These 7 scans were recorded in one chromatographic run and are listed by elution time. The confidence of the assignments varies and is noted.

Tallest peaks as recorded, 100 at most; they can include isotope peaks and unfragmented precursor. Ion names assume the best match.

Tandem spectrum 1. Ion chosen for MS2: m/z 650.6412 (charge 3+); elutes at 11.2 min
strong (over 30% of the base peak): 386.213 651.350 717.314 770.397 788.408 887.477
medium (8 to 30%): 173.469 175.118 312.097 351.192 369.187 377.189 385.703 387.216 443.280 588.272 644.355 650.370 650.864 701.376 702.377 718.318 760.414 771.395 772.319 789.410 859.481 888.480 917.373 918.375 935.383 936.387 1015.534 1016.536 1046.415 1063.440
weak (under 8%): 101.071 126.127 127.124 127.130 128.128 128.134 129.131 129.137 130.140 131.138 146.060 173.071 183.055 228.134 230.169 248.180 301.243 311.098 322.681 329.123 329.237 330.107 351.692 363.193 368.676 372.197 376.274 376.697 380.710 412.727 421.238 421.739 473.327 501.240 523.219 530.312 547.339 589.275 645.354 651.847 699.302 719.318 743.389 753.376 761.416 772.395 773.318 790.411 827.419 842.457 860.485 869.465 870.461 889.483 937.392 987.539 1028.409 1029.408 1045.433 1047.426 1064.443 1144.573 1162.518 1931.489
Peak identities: no assignments
Peptide call: no peptide assigned

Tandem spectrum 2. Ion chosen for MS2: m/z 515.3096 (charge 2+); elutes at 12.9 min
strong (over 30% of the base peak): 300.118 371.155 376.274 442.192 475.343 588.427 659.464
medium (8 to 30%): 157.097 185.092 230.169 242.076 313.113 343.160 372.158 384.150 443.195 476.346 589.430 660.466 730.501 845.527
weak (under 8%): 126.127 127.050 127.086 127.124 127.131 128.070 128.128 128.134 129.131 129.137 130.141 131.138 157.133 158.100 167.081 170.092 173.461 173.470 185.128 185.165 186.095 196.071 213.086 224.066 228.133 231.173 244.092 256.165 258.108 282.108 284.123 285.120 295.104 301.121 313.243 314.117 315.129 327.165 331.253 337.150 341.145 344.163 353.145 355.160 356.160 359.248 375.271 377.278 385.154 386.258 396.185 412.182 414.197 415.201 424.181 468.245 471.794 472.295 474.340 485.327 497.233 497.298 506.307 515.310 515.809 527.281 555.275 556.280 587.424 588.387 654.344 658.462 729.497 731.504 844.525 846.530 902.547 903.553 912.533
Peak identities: no assignments
Peptide call: unassigned

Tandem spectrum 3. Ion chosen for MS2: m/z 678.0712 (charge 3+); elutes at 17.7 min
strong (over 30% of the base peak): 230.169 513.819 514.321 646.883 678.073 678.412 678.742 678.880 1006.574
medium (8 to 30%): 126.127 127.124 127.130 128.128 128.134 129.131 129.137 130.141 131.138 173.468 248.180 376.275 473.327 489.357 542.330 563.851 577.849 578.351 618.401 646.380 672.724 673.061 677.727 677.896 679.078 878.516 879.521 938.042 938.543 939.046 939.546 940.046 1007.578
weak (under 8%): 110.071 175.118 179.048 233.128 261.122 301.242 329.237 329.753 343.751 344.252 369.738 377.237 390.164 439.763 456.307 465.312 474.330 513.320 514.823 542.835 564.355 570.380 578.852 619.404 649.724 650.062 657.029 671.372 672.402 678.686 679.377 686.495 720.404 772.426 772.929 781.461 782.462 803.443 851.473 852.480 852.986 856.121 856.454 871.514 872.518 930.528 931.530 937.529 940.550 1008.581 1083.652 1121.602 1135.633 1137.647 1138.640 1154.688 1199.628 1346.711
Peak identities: no assignments
Peptide call: none found

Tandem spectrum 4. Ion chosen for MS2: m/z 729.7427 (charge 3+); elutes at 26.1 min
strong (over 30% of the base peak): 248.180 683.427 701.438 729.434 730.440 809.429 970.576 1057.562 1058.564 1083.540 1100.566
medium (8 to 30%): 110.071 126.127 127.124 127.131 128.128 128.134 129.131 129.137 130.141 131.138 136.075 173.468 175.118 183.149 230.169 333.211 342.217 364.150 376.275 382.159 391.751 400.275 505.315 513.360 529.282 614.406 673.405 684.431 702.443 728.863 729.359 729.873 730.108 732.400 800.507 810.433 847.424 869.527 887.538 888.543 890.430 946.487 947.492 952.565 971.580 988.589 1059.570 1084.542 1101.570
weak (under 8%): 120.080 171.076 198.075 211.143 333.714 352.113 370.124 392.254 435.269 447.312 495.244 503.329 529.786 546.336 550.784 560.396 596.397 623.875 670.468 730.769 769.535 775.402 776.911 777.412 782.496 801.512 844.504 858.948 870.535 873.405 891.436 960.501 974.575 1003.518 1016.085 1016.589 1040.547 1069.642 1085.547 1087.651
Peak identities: no assignments
Peptide call: not identified

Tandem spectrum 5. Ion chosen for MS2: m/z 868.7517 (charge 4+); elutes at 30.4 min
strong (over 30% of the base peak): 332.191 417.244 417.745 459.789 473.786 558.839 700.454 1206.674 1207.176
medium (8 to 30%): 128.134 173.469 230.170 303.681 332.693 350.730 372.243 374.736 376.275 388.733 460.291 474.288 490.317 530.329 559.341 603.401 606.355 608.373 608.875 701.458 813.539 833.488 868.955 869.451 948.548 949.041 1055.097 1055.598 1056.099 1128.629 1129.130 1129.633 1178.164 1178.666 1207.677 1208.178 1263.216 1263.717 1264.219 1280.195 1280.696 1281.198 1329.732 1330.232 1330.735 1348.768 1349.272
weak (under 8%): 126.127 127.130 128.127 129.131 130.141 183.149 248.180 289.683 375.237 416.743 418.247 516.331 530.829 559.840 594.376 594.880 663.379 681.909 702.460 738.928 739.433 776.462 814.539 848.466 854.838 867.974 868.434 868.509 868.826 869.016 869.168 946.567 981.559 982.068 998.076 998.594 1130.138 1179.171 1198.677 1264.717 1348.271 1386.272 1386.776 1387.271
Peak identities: no assignments
Peptide call: none found

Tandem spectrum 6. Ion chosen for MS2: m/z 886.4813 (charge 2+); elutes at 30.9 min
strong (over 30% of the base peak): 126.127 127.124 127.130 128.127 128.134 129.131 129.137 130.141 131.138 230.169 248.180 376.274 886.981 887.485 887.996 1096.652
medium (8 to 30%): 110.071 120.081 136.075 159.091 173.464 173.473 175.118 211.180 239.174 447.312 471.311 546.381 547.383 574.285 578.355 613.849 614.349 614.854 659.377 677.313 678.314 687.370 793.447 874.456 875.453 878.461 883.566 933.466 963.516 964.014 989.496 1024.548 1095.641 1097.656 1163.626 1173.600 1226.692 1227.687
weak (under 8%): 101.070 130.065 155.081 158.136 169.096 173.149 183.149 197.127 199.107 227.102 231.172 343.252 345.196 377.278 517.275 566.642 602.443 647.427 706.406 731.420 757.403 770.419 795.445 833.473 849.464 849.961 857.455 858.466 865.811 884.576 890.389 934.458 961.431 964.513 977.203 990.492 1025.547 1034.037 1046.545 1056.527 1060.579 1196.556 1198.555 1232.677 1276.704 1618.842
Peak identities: no assignments
Peptide call: no reliable match

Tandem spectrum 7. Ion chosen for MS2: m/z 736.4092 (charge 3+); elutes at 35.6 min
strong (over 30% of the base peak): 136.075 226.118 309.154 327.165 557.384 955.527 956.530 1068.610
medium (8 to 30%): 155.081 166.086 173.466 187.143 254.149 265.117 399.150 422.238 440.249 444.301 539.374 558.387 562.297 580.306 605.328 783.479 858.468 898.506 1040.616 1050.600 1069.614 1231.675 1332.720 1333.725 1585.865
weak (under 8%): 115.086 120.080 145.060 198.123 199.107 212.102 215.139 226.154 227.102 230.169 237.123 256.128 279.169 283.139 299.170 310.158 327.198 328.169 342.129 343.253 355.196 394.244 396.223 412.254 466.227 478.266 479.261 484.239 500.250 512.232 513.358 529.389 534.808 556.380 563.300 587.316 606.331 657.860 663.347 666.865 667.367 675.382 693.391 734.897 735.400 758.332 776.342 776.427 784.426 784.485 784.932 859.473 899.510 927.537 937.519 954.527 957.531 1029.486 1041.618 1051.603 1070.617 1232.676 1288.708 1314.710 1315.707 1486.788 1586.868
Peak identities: no assignments
Peptide call: unassigned

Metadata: The sample analysed here came from Thermochaetoides thermophila. Experimental condition: strain: CGMCC 3.17990; material: mycelium; medium: CCM medium; time: 3 days growth; temperature: 30, 50 and 55 °C mixed in one TMT set; fraction: 6. The digesting enzyme was trypsin. Instrument: Q Exactive Plus; fragmentation: HCD.